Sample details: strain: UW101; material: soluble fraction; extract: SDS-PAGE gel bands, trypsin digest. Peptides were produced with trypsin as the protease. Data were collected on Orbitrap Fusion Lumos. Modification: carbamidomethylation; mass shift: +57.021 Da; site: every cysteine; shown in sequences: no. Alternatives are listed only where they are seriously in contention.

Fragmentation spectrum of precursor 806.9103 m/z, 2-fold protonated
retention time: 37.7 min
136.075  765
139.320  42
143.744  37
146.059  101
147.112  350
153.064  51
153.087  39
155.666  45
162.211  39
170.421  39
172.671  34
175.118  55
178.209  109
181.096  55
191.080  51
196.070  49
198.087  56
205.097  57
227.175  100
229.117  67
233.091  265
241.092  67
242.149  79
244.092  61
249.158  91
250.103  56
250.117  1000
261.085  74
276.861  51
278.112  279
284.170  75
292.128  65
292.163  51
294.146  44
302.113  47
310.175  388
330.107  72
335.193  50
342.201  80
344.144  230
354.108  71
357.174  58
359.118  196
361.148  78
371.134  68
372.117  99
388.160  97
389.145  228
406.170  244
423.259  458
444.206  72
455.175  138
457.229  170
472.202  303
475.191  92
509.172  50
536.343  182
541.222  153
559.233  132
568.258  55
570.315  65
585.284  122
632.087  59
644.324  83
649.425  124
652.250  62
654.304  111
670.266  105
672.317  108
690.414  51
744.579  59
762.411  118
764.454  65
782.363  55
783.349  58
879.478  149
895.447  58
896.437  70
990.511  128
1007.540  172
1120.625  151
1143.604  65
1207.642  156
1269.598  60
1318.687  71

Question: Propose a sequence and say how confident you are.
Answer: NYQSLQDDLILYK, 0.99

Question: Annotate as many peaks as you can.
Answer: 147.112 is y1; 310.175 is y2; 423.259 is y3; 536.343 is y4; 649.425 is y5; 764.454 is y6; 879.478 is y7; 1007.540 is y8; 1120.625 is y9; 1207.642 is y10; 278.112 is b2; 406.170 is b3; 292.163 is y2-H2O; 990.511 is y8-NH3; 1318.687 is y11-NH3; 261.085 is b2-NH3; 388.160 is b3-H2O; 389.145 is b3-NH3; 475.191 is b4-H2O; 250.117 is a2; 227.175 is int(LI); 229.117 is int(DL); 242.149 is int(LQ); 244.092 is int(QD); 292.128 is int(YQ); 342.201 is int(DLI); 344.144 is int(DDL); 357.174 is int(LQD); 359.118 is int(QDD); 444.206 is int(SLQD); 457.229 is int(DDLI); 472.202 is int(LQDD); 136.075 is Y immonium

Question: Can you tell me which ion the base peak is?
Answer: m/z 250.117, ion a2, the first 2 residues (NY), charge 1+, minus CO.

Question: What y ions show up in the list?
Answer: y1, y2, y3, y4, y5, y6, y7, y8, y9 and y10.